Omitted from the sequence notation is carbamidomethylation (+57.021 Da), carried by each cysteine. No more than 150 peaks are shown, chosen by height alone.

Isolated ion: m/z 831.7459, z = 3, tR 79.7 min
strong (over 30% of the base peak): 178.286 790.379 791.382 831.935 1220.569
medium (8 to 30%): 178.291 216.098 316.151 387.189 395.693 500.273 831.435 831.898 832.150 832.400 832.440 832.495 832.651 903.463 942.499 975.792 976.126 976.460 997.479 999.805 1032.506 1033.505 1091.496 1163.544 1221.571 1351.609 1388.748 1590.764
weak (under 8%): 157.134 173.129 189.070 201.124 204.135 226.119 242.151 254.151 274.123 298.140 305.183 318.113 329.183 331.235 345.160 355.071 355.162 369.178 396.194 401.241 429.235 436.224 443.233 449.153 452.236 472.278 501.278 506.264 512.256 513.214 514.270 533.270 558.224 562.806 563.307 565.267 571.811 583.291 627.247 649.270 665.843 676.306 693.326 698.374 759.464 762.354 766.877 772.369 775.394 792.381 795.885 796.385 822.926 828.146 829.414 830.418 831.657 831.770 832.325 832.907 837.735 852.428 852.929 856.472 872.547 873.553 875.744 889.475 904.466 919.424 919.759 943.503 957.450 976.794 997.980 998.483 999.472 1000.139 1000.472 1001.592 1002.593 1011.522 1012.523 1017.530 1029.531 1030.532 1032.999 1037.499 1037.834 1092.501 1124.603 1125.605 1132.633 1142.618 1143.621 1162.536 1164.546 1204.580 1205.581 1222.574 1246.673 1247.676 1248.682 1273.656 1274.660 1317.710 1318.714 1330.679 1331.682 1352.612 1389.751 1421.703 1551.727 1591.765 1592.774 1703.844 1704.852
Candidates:
* LSDIAPTMLSLMGMEIPQEMTGK	99%
Modifications: none; Theoretical neutral mass: 2492.2035 Da; Precursor error: +5.0 ppm; Matched intensity: 52%; Protein: 2,3-bisphosphoglycerate-independent phosphoglycerate mutase (gpmI, Q8XDE9); Residues: 486-508; Measured neutral mass: 2492.216 Da; Order not shown by the fragments: L1-S2, P6-T7, G22-K23
Fragment annotation: 204.14 -> y2, 305.18 -> y3, 436.22 -> y4, 565.27 -> y5, 693.33 -> y6, 790.38 -> y7, 395.69 -> y7^2+, 903.46 -> y8, 452.24 -> y8^2+, 1032.51 -> y9, 1163.54 -> y10, 1220.57 -> y11, 1351.61 -> y12, 676.31 -> y12^2+, 1551.73 -> y14, 997.48 -> y18^2+, 201.12 -> b2, 316.15 -> b3, 429.24 -> b4, 500.27 -> b5, 698.37 -> b7, 829.41 -> b8, 942.50 -> b9, 1029.53 -> b10, 1142.62 -> b11, 1273.66 -> b12, 1330.68 -> b13, 1590.76 -> b15, 1703.84 -> b16, 772.37 -> y7-18, 443.23 -> y8-18^2+, 298.14 -> b3-18, 1011.52 -> b10-18, 1124.60 -> b11-18, 173.13 -> a2, 401.24 -> a4, 472.28 -> a5, 189.07 -> internal MG, 226.12 -> internal PQ, 318.11 -> internal GME, 355.16 -> internal PQE, 387.19 -> internal SDIA, 449.15 -> internal MGME, 396.19 -> y7^2+ 13C, 501.28 -> b5 13C, 791.38 -> y7 13C, 792.38 -> y7 13C2, 830.42 -> b8 13C, 904.47 -> y8 13C, 943.50 -> b9 13C, 997.98 -> y18^2+ 13C, 998.48 -> y18^2+ 13C2, 1012.52 -> b10-18 13C, 1030.53 -> b10 13C, 1033.51 -> y9 13C, 1125.61 -> b11-18 13C, 1143.62 -> b11 13C, 1164.55 -> y10 13C, 1221.57 -> y11 13C, 1222.57 -> y11 13C2, 1274.66 -> b12 13C, 1331.68 -> b13 13C, 1352.61 -> y12 13C, 1591.77 -> b15 13C, 1592.77 -> b15 13C2, 1704.85 -> b16 13C

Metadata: Organism(s): Escherichia coli. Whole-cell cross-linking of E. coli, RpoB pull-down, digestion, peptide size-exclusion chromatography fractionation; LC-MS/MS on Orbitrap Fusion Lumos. Sample conditions: fraction: peptide SEC fraction 6. The peptides come from proteins digested with trypsin. MS/MS on Orbitrap Fusion Lumos, fragmentation by HCD.